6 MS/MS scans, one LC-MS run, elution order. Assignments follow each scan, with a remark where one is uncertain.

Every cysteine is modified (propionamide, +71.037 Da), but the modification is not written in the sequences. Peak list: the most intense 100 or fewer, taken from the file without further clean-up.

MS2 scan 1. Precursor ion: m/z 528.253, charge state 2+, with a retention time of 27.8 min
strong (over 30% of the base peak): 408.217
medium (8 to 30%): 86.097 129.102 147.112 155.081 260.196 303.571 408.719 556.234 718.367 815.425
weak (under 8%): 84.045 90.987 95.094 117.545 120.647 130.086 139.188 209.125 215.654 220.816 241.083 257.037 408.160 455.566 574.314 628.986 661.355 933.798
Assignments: 147.112 -> y1 +K; 260.196 -> y2 +I; 574.314 -> y5 +NAE; 661.355 -> y6 +S; 718.367 -> y7 +G; 815.425 -> y8 +P; 408.217 -> y8^2; 241.083 -> b2 +[-17.0265]-QE; 129.102 -> y1-H2O; 130.086 -> y1-NH3; 84.045 -> a1; 155.081 -> int(PG); 556.234 -> int(PGSNAE); 86.097 -> L/I immonium; 408.719 -> y8^2 iso1
Call: [-17.0265]-QEPGSNAEIK 0.99
Mods: cyclisation to pyroglutamate on the N-terminus
Share of listed intensity explained: 77%
Bonds covered: 6 of 9
Protein: Phospholipid hydroperoxide glutathione peroxidase (GPX4, Q9N2J2)
Residues: 108-117

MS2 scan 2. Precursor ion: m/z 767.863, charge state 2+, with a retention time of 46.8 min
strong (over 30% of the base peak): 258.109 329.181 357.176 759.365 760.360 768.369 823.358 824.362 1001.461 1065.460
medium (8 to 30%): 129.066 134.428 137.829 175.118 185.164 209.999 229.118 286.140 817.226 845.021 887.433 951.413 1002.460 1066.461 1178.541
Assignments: 175.118 -> y1 +R; 823.358 -> y7; 951.413 -> y8 +Q; 1065.460 -> y9 +N; 1178.541 -> y10 +I; 129.066 -> b2 +AG; 258.109 -> b3 +E; 357.176 -> b4 +V; 759.365 -> y7-CH4SO; 1001.461 -> y9-CH4SO; 329.181 -> a4; 229.118 -> int(EV); 286.140 -> int(GEV); 824.362 -> y7 iso1; 1002.460 -> y9-CH4SO iso1; 1066.461 -> y9 iso1
Call: AGEVINQPMMM[+15.9949]AAR 0.35; alternatively AGEVINQPMM[+15.9949]MAAR 0.35; alternatively AGEVINQPM[+15.9949]MMAAR 0.30
Protein: Vinculin (VCL, A0ABI0NNT6)
Residues: 890-903

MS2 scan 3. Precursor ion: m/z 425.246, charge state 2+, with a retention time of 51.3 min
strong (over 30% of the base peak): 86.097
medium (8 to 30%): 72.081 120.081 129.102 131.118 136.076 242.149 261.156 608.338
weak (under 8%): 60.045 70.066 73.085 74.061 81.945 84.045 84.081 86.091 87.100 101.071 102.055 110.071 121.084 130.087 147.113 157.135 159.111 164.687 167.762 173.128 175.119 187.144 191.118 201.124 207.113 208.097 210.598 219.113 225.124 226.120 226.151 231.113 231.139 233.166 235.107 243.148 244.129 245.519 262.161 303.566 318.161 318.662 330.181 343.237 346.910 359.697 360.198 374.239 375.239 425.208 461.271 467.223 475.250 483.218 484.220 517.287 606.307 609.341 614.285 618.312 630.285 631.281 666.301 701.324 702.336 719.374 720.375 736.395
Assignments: 147.113 -> y1 +K; 261.156 -> y2 +N; 374.239 -> y3 +L; 461.271 -> y4 +S; 231.139 -> y4^2; 608.338 -> y5 +F; 736.395 -> y6 +Q; 242.149 -> b2 +LQ; 129.102 -> y1-H2O; 130.087 -> y1-NH3; 244.129 -> y2-NH3; 719.374 -> y6-NH3; 359.697 -> y6-H2O^2; 225.124 -> b2-NH3; 173.128 -> int(SL-CO); 201.124 -> int(SL); 207.113 -> int(FS-CO); 235.107 -> int(FS); 60.045 -> S immonium; 84.045 -> Q-NH3 immonium; 84.081 -> K-NH3 immonium; 86.097 -> L/I immonium; 101.071 -> Q immonium; 120.081 -> F immonium; 87.100 -> L/I immonium iso1; 121.084 -> F immonium iso1; 262.161 -> y2 iso1; 360.198 -> y6-H2O^2 iso1; 375.239 -> y3 iso1; 609.341 -> y5 iso1; 720.375 -> y6-NH3 iso1
Call: LQFSLNK 0.99
Mods: none
Share of listed intensity explained: 66%
Bonds covered: 6 of 6
Protein: Cadherin related family member 2 (CDHR2, A0ABI0NJ88)
Residues: 1131-1137

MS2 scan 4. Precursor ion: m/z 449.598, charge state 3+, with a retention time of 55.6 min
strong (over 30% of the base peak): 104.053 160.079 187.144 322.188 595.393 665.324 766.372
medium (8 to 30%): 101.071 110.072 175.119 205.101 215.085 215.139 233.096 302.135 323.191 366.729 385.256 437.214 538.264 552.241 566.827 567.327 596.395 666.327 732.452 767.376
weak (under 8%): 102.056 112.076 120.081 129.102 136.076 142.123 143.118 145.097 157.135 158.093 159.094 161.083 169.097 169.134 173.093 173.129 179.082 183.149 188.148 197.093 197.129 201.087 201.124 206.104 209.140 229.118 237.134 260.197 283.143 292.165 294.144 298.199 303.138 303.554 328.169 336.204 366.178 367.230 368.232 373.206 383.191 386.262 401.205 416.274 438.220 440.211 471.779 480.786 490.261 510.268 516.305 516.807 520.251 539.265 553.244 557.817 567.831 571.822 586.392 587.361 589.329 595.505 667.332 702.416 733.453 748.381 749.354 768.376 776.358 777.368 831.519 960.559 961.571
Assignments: 175.119 -> y1 +R; 385.256 -> y3 +PL; 595.393 -> y5 +PI; 298.199 -> y5^2; 732.452 -> y6 +H; 366.729 -> y6^2; 831.519 -> y7 +V; 960.559 -> y8 +E; 480.786 -> y8^2; 516.305 -> y9^2 +A; 566.827 -> y10^2 +T; 215.139 -> b2 +TI; 158.093 -> y1-NH3; 471.779 -> y8-H2O^2; 557.817 -> y10-H2O^2; 197.129 -> b2-H2O; 187.144 -> a2; 302.135 -> int(TAE); 366.178 -> int(EVH); 401.205 -> int(TAEV); 437.214 -> int(AEVH); 102.056 -> E immonium; 110.072 -> H immonium; 188.148 -> a2 iso1; 303.138 -> int(TAE) iso1; 367.230 -> y6^2 iso1; 386.262 -> y3 iso1; 438.220 -> int(AEVH) iso1; 516.807 -> y9^2 iso1; 567.327 -> y10^2 iso1; 567.831 -> y10^2 iso2; 596.395 -> y5 iso1; 733.453 -> y6 iso1
Call: TITAEVHPIPLR 0.99
Mods: none
Share of listed intensity explained: 43%
Bonds covered: 8 of 11
Protein: Harmonin (USH1C, Q3MHQ0)
Residues: 389-400

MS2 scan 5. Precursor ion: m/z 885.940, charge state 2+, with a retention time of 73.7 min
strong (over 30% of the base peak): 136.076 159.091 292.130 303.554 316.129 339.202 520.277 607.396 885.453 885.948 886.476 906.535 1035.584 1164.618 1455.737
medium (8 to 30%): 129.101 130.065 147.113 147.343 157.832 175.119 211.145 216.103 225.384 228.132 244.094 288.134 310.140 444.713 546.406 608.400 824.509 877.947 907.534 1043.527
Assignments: 147.113 -> y1 +K; 607.396 -> y5; 906.535 -> y8 +GEL; 1035.584 -> y9 +E; 1164.618 -> y10 +E; 1455.737 -> y12 +YQ; 316.129 -> b2 +WE; 129.101 -> y1-H2O; 288.134 -> a2; 211.145 -> int(LP); 292.130 -> int(YQ); 136.076 -> Y immonium; 159.091 -> W immonium; 608.400 -> y5 iso1; 907.534 -> y8 iso1
Call: WEYQEEGELPHLLK 0.90
Mods: none
Share of listed intensity explained: 46%
Bonds covered: 6 of 13
Protein: Taurochenodeoxycholic 6 alpha-hydroxylase-like (CYP4A59, A0AAA9U1Q6)
Residues: 64-77

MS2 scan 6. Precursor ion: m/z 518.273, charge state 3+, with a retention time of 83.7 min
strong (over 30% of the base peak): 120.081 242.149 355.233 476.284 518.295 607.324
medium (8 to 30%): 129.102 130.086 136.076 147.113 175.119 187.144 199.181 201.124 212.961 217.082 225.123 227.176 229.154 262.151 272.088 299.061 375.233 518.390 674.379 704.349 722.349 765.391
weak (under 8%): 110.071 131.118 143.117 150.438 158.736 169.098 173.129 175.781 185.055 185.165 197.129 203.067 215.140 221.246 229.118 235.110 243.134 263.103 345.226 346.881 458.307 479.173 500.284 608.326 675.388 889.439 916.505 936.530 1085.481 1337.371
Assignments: 175.119 -> y1 +R; 262.151 -> y2 +S; 375.233 -> y3 +L; 476.284 -> y4 +T; 607.324 -> y5 +M; 722.349 -> y6 +D; 1085.481 -> y9 +TDF; 242.149 -> b2 +LQ; 355.233 -> b3 +I; 704.349 -> y6-H2O; 225.123 -> b2-NH3; 173.129 -> int(LS-CO); 187.144 -> int(IT-CO); 197.129 -> int(IT-H2O); 199.181 -> int(II-CO); 201.124 -> int(LS); 215.140 -> int(IT); 217.082 -> int(TD); 227.176 -> int(II); 263.103 -> int(DF); 479.173 -> int(TDFD); 120.081 -> F immonium; 608.326 -> y5 iso1
Call: LQIITDFDMTLSR 0.99
Mods: none
Share of listed intensity explained: 53%
Bonds covered: 9 of 12
Protein: 5'-nucleotidase (NT5C3A, A0AAA9TWP9)
Residues: 78-90

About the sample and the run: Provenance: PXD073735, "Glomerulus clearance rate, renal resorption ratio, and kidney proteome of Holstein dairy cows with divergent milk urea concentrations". Species of origin: Bos taurus. Conditions of this sample: strain: German Holstein; material: kidney cortex and medulla; medium: total mixed ration, 15% crude protein. Protease for the digest: trypsin. The experiment used Q Exactive HF as its mass spectrometer.